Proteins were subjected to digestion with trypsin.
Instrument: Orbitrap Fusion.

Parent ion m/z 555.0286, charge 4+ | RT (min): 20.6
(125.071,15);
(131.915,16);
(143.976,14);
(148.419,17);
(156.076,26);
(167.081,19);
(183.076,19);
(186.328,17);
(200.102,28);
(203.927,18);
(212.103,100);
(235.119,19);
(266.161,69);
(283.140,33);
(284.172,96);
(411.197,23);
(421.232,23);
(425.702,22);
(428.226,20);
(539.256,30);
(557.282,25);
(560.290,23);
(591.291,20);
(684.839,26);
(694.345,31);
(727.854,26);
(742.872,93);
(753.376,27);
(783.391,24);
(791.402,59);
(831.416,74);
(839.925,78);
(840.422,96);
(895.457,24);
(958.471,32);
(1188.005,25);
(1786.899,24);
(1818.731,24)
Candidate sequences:
1) PNAQQPPPHHRPSSQHHHK, probability 99%
PTMs: none
Intensity explained: 70%
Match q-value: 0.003
Peak annotations:
(125.071,15) [unknown];
(131.915,16) [unknown];
(143.976,14) [unknown];
(148.419,17) [unknown];
(156.076,26) [unknown];
(167.081,19) [unknown];
(183.076,19) [unknown];
(186.328,17) [unknown];
(200.102,28) [int AQ];
(203.927,18) [unknown];
(212.103,100) [b2];
(235.119,19) [int PH];
(266.161,69) [y2-H2O];
(283.140,33) [b3];
(284.172,96) [y2];
(411.197,23) [b4];
(421.232,23) [y3];
(425.702,22) [unknown];
(428.226,20) [int RPSS];
(539.256,30) [b5];
(557.282,25) [y9++];
(560.290,23) [y14+++];
(591.291,20) [unknown];
(684.839,26) [unknown];
(694.345,31) [y11++];
(727.854,26) [unknown];
(742.872,93) [y12++];
(753.376,27) [unknown];
(783.391,24) [unknown];
(791.402,59) [y13++];
(831.416,74) [y14-NH3++];
(839.925,78) [y14++];
(840.422,96) [y14++ iso1];
(895.457,24) [unknown];
(958.471,32) [b17-H2O++];
(1188.005,25) [unknown];
(1786.899,24) [unknown];
(1818.731,24) [unknown]